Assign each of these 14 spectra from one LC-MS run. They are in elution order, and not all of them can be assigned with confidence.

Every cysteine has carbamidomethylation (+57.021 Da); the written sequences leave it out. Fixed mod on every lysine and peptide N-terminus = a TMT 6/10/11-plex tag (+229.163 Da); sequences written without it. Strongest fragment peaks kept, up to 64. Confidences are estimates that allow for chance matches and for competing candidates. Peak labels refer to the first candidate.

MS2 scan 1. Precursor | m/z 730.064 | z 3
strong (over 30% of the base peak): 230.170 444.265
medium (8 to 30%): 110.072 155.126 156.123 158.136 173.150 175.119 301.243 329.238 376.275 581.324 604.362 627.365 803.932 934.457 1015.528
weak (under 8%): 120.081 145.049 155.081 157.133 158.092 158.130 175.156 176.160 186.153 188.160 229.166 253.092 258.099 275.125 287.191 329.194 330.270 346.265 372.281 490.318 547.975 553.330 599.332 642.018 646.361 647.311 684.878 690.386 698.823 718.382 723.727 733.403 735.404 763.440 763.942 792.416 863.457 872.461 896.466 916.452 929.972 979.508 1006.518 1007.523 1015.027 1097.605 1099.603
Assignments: 376.275 y1, 490.318 y2, 604.362 y3, 733.403 y4, 896.466 y5, 627.365 y6^2+, 684.878 y7^2+, 735.404 y8^2+, 803.932 y9^2+, 872.461 y10^2+, 929.972 y11^2+, 329.238 b1, 444.265 b2, 581.324 b3, 718.382 b4, 934.457 b6, 646.361 b7^2+, 792.416 b9^2+, 863.457 y10-H2O^2+, 916.452 b6-H2O, 301.243 a1, 553.330 a3, 690.386 a4, 723.727 p-H2O^3+, 253.092 int DH, 275.125 int HH, 110.072 imm(H), 230.170 intact tag
ID: VDHHTDKYENNK isolated at M+1, confident, 99%
Backbone bonds with an ion: 11 of 11
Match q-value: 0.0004
Organism: Homo sapiens

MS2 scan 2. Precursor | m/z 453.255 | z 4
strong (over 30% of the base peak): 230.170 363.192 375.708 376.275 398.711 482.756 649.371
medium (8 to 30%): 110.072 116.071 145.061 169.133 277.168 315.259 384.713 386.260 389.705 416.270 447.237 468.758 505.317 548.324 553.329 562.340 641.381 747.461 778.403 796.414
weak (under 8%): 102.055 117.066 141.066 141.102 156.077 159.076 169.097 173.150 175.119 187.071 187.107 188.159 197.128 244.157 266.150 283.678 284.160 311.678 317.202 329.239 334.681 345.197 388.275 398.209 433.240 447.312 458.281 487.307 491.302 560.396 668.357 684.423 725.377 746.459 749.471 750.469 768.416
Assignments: 376.275 y1, 505.317 y2, 562.340 y3, 649.371 y4, 317.202 b1, 416.270 b2, 553.329 b3, 277.168 b3^2+, 668.357 b4, 334.681 b4^2+, 725.377 b5, 363.192 b5^2+, 796.414 b6, 398.711 b6^2+, 447.237 b7^2+, 482.756 b8^2+, 487.307 y2-H2O, 244.157 y2-H2O^2+, 778.403 b6-H2O, 389.705 b6-H2O^2+, 388.275 a2, 768.416 a6, 117.066 int SG-CO, 141.102 int AP-CO, 145.061 int SG, 159.076 int GE-CO, 169.097 int AP, 169.133 int PV-CO, 187.071 int GE, 187.107 int VS, 197.128 int PV, 266.150 int PAP, 284.160 int PVS, 102.055 imm(E), 110.072 imm(H), 230.170 intact tag
ID: SVHN(deam)GAPAPVSGEK isolated at M+1, fairly confident, 90%
Backbone bonds with an ion: 12 of 13
Organism: Homo sapiens

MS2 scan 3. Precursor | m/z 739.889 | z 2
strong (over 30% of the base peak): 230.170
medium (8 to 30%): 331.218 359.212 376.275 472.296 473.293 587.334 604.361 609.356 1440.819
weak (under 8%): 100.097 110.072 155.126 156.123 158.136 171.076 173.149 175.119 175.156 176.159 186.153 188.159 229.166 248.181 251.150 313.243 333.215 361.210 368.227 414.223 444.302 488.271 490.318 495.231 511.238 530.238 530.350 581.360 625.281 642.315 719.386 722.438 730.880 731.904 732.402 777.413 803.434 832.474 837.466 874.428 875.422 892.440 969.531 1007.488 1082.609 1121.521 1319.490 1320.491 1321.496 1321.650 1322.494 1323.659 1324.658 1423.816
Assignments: 376.275 y1, 490.318 y2, 604.361 y3, 359.212 b1, 472.296 b2, 609.356 b3, 722.438 b4, 495.231 b6^2+, 473.293 y2-NH3, 587.334 y3-NH3, 331.218 a1, 444.302 a2, 581.360 a3, 730.880 p-H2O^2+, 110.072 imm(H), 230.170 intact tag
ID: ELHLDNNK and a calcium ion in place of two protons (+37.947 Da), position not fixed by the fragments, fairly confident, 90%

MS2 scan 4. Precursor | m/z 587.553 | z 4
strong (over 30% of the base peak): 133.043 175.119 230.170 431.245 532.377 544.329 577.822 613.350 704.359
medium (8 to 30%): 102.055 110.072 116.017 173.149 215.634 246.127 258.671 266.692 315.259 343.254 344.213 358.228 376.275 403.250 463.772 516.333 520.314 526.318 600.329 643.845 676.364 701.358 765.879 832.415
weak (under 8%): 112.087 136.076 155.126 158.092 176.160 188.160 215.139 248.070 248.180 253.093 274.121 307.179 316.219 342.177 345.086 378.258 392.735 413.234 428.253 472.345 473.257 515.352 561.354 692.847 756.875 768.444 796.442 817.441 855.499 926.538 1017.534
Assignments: 175.119 y1, 532.377 y2, 266.692 y2^2+, 392.735 y4^2+, 855.499 y5, 428.253 y5^2+, 926.538 y6, 463.772 y6^2+, 520.314 y7^2+, 600.329 y8^2+, 643.845 y9^2+, 701.358 y10^2+, 765.879 y11^2+, 344.213 b1, 431.245 b2, 544.329 b3, 704.359 b4, 817.441 b5, 158.092 y1-NH3, 515.352 y2-NH3, 692.847 y10-NH3^2+, 756.875 y11-H2O^2+, 413.234 b2-H2O, 526.318 b3-H2O, 316.219 a1, 403.250 a2, 516.333 a3, 676.364 a4, 246.127 int LC-CO, 248.070 int SC, 253.093 int HD, 274.121 int LC, 102.055 imm(E), 110.072 imm(H), 112.087 imm(R-NH3), 133.043 imm(C(cam)), 230.170 intact tag
ID: NSLCIEN(deam)SCIAAHDKR, confident, 99%
Backbone bonds with an ion: 14 of 15
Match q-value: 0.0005
Organism: Homo sapiens

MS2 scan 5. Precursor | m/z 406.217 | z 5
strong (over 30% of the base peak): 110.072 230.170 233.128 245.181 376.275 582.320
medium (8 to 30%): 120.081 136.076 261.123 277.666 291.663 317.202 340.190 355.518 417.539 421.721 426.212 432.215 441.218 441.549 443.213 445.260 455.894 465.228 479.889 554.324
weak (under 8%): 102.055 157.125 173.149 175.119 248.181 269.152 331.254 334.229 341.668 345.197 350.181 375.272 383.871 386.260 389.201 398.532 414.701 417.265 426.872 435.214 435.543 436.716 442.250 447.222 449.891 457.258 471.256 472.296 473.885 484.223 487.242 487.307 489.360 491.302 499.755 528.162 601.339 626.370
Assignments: 376.275 y1, 489.360 y2, 245.181 y2^2+, 436.716 y5^2+, 487.242 y6^2+, 317.202 b1, 445.260 b2, 582.320 b3, 291.663 b3^2+, 340.190 b4^2+, 421.721 b5^2+, 471.256 b6^2+, 417.265 a2, 554.324 a3, 233.128 int PY-CO, 261.123 int PY, 102.055 imm(E), 110.072 imm(H), 136.076 imm(Y), 230.170 intact tag
ID: SQHPYVLTEDTLK with a calcium ion in place of two protons (+37.947 Da); the site is not settled, fairly confident, 90%
Organism: Homo sapiens

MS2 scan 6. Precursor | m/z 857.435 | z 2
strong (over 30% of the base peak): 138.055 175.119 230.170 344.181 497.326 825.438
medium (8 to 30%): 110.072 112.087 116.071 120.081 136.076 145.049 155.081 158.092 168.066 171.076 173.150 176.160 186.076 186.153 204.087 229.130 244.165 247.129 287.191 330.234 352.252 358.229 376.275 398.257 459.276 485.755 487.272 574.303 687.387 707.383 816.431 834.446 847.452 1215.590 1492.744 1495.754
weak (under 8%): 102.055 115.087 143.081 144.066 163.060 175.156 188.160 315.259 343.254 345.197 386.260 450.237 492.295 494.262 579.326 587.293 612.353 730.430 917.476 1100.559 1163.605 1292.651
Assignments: 175.119 y1, 492.295 y4, 579.326 y5, 358.229 b1, 487.272 b2, 574.303 b3, 687.387 b4, 816.431 b5, 917.476 b6, 158.092 y1-NH3, 229.130 y2-NH3, 834.446 y8-CH4SO, 1163.605 y11-CH4SO, 1292.651 y12-CH4SO, 330.234 a1, 459.276 a2, 825.438 p-CH4SO^2+, 344.181 int LET, 102.055 imm(E), 112.087 imm(R-NH3), 120.081 imm(F), 230.170 intact tag
ID: QQ(deam)SLETAM(ox)SFVAR, confident, 99%
Backbone bonds with an ion: 9 of 12
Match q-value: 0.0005
Organism: Homo sapiens

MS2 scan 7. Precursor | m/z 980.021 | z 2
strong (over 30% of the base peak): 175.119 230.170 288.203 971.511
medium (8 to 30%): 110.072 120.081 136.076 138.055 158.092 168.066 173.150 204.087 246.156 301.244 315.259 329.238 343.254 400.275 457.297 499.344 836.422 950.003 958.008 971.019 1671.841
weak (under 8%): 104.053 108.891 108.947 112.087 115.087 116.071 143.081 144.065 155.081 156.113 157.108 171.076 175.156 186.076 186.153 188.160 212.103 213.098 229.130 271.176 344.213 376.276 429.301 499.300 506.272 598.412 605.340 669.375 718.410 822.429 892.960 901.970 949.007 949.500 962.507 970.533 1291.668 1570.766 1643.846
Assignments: 175.119 y1, 288.203 y2, 718.410 y6, 329.238 b1, 400.275 b2, 499.344 b3, 598.412 b4, 1671.841 b13, 157.108 y1-H2O, 158.092 y1-NH3, 271.176 y2-NH3, 301.244 a1, 1643.846 a13, 971.019 p-H2O^2+, 971.511 p-NH3^2+, 112.087 imm(R-NH3), 136.076 imm(Y), 230.170 intact tag
ID: VAVVTYNNEVTTEIR and a sodium ion in place of a proton (+21.982 Da), position not fixed by the fragments, fairly confident, 90%
Organism: Homo sapiens

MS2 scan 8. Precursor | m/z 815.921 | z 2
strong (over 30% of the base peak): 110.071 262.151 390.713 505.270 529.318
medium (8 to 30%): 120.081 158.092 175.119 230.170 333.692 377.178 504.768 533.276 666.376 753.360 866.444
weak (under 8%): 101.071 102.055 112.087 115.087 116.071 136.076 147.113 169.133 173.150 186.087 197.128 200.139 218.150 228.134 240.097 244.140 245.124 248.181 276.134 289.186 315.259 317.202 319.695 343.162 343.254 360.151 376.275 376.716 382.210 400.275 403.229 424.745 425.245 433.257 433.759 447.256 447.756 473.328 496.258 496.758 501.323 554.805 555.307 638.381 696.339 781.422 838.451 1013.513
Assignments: 175.119 y1, 262.151 y2, 377.178 y3, 317.202 b1, 533.276 b3, 696.339 b4, 753.360 b5, 866.444 b6, 1013.513 b7, 158.092 y1-NH3, 244.140 y2-H2O, 245.124 y2-NH3, 360.151 y3-NH3, 838.451 a6, 101.071 imm(Q), 112.087 imm(R-NH3), 120.081 imm(F), 136.076 imm(Y), 230.170 intact tag
ID: STDYGIFQIN(deam)SR, confident, 99%
Backbone bonds with an ion: 9 of 11
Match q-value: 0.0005
Organism: Homo sapiens

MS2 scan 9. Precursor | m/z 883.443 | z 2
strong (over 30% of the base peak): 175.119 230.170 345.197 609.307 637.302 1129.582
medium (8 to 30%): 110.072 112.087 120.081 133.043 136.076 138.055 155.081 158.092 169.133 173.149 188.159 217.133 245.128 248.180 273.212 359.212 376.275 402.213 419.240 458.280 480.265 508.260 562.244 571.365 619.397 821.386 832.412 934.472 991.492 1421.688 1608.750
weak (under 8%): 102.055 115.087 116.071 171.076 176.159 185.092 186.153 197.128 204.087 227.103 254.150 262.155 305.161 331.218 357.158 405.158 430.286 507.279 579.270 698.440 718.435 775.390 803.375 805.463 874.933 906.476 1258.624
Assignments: none
ID: unidentified

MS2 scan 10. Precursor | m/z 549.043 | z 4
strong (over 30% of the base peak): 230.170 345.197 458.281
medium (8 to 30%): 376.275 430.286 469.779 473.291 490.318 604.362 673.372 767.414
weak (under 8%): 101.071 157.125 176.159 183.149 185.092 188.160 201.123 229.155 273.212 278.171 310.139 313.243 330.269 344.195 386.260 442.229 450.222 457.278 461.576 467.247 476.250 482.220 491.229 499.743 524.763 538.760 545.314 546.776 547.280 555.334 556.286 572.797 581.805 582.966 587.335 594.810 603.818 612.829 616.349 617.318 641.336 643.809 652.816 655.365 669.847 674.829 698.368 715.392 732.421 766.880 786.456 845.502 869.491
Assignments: 376.275 y1, 490.318 y2, 604.362 y3, 732.421 y4, 845.502 y5, 499.743 y6^2+, 556.286 y7^2+, 612.829 y8^2+, 345.197 b1, 458.281 b2, 555.334 b3, 767.414 b5, 473.291 y2-NH3, 587.335 y3-NH3, 715.392 y4-NH3, 491.229 y6-NH3^2+, 547.280 y7-H2O^2+, 603.818 y8-H2O^2+, 430.286 a2, 310.139 int PPD, 101.071 imm(Q), 230.170 intact tag
ID: DLPPDTTLLDLQNNK plus a calcium ion in place of two protons (+37.947 Da), site not determined, fairly confident, 90%
Organism: Homo sapiens

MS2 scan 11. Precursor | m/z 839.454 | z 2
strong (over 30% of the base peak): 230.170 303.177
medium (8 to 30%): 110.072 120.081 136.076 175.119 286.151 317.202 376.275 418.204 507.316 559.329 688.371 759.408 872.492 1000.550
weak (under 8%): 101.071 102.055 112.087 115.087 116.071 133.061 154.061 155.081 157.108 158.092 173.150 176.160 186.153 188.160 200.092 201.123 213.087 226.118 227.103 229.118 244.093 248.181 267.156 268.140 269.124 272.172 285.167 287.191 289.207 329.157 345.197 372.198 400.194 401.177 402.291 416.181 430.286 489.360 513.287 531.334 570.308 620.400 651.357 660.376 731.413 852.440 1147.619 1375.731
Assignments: 175.119 y1, 303.177 y2, 418.204 y3, 317.202 b1, 430.286 b2, 559.329 b3, 688.371 b4, 759.408 b5, 872.492 b6, 1000.550 b7, 1147.619 b8, 1375.731 b10, 157.108 y1-H2O, 158.092 y1-NH3, 285.167 y2-H2O, 286.151 y2-NH3, 400.194 y3-H2O, 401.177 y3-NH3, 289.207 a1, 402.291 a2, 531.334 a3, 660.376 a4, 731.413 a5, 201.123 int IN(deam)-CO, 229.118 int IN(deam), 244.093 int N(deam)Q, 101.071 imm(Q), 102.055 imm(E), 112.087 imm(R-NH3), 120.081 imm(F), 230.170 intact tag
ID: SLEEAIQFIN(deam)QR, confident, 99%
Backbone bonds with an ion: 11 of 11
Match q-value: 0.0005
Organism: Homo sapiens

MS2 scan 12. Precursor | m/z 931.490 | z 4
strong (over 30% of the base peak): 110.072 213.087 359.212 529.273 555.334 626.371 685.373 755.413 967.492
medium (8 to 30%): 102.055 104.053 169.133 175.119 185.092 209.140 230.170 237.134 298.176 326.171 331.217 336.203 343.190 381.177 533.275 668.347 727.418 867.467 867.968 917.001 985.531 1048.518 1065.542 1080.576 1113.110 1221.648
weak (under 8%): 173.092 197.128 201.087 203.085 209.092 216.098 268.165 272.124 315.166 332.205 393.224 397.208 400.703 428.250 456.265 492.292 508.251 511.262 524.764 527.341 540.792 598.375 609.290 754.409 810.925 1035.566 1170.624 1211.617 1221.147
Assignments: 175.119 y1, 529.273 y4, 685.373 y5, 343.190 y5^2+, 400.703 y6^2+, 1065.542 y9, 533.275 y9^2+, 810.925 y14^2+, 867.467 y15^2+, 917.001 y16^2+, 985.531 y17^2+, 1113.110 y20^2+, 1170.624 y21^2+, 1221.147 y22^2+, 359.212 b1, 456.265 b2, 555.334 b3, 626.371 b4, 755.413 b5, 967.492 b7, 1080.576 b8, 1211.617 b9, 511.262 y4-H2O, 668.347 y5-NH3, 1048.518 y9-NH3, 524.764 y9-NH3^2+, 331.217 a1, 527.341 a3, 598.375 a4, 727.418 a5, 169.133 int PV-CO, 173.092 int AT, 185.092 int PD-CO, 197.128 int PV, 201.087 int AE, 203.085 int MA, 209.140 int VH-CO, 213.087 int PD, 216.098 int TN, 237.134 int VH, 268.165 int PVA, 272.124 int N(deam)GV, 315.166 int TNV, 326.171 int PDI, 336.203 int VVH, 381.177 int PPAN(deam), 393.224 int GVVH, 397.208 int PVAE, 428.250 int VITN, 609.290 int PVAEPD, 102.055 imm(E), 104.053 imm(M), 110.072 imm(H), 230.170 intact tag, 867.968 y15^2+ 13C, 1221.648 y22^2+ 13C
ID: EPVAEPDIMATN(deam)GVVHVITNVLQPPAN(deam)RPQER, confident, 98%
Backbone bonds with an ion: 20 of 31
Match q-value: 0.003
Organism: Homo sapiens

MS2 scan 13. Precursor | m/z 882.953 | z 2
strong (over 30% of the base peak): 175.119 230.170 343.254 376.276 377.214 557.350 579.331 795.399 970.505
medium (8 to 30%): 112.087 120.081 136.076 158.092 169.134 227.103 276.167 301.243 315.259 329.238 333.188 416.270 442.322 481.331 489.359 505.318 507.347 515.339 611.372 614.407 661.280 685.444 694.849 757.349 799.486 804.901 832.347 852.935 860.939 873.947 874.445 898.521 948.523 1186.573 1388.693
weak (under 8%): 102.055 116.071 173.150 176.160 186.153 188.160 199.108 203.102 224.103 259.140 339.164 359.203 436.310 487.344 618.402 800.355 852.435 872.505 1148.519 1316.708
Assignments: 175.119 y1, 276.167 y2, 377.214 y3, 795.399 y7, 343.254 b1, 442.322 b2, 557.350 b3, 970.505 b6, 1388.693 b10, 158.092 y1-NH3, 259.140 y2-NH3, 359.203 y3-H2O, 315.259 a1, 873.947 p-H2O^2+, 874.445 p-NH3^2+, 203.102 int TT, 112.087 imm(R-NH3), 120.081 imm(F), 136.076 imm(Y), 230.170 intact tag
ID: LVDYLDVGFDTTR plus a sodium ion in place of a proton (+21.982 Da), site not determined, fairly confident, 90%
Organism: Homo sapiens

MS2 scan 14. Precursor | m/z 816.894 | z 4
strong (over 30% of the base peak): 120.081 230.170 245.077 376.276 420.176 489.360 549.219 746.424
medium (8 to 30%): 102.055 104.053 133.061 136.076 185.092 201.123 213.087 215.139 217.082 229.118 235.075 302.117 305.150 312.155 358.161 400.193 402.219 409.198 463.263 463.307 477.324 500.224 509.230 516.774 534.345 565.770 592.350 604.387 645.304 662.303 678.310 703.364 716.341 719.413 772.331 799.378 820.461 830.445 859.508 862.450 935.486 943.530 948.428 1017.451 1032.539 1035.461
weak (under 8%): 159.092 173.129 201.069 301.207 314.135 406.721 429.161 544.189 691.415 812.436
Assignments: 376.276 y1, 489.360 y2, 604.387 y3, 719.413 y4, 820.461 y5, 935.486 y6, 1032.539 y7, 516.774 y7^2+, 402.219 b2, 645.304 b4, 716.341 b5, 948.428 b7, 1035.461 b8, 799.378 b6-H2O, 1017.451 b8-H2O, 314.135 int PDT, 429.161 int PDTD, 544.189 int PDTDD, 104.053 imm(M), 120.081 imm(F), 230.170 intact tag
ID: GDQDATMSILDISMM(ox)TGFAPDTDDLK isolated at M+2, tentative, 45%; or GDQDATMSILDISM(ox)MTGFAPDTDDLK isolated at M+2, tentative, 45%
Too few site-determining ions to place the modification firmly.
Organism: Homo sapiens

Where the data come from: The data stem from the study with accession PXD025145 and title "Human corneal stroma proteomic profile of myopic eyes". The sample under study is from Homo sapiens. Experimental condition: run type: fraction series; material: corneal stroma tissue (surgical lenticule); clinical group: myopia; tmt channels: low myopia (3 pools) and high myopia (3 pools); fraction: fraction 5. Enzyme: trypsin. Acquired on Q Exactive with HCD.